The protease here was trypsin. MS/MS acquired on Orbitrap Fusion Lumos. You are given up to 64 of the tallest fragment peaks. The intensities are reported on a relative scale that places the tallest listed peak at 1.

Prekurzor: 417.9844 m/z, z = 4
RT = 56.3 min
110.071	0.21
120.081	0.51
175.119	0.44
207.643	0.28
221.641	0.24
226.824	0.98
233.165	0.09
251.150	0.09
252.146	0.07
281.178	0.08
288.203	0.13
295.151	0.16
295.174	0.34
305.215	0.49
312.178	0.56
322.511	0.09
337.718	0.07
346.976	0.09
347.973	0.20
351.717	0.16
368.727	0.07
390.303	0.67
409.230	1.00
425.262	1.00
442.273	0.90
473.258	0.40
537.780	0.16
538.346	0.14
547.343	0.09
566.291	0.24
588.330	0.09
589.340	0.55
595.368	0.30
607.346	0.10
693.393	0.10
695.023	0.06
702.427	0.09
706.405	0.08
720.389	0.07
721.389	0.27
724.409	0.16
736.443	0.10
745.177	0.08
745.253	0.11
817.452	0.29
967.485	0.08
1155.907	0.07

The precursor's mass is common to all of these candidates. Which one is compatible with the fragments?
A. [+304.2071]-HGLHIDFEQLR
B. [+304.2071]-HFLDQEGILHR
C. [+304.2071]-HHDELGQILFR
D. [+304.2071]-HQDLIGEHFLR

B, i.e. [+304.2071]-HFLDQEGILHR. b and y ions with a match: 4 for A, 17 for B, 3 for C and 4 for D.

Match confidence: 0.99
Assigned peaks:
- 175.119: y1
- 312.178: y2
- 425.262: y3
- 538.346: y4
- 595.368: y5
- 724.409: y6
- 442.273: b1
- 221.641: b1 2+
- 589.340: b2
- 295.174: b2 2+
- 702.427: b3
- 351.717: b3 2+
- 817.452: b4
- 409.230: b4 2+
- 473.258: b5 2+
- 537.780: b6 2+
- 566.291: b7 2+
- 295.151: y2-NH3
- 706.405: y6-H2O
- 251.150: int LH
- 110.071: imm. H
- 120.081: imm. F
- 305.215: tag ion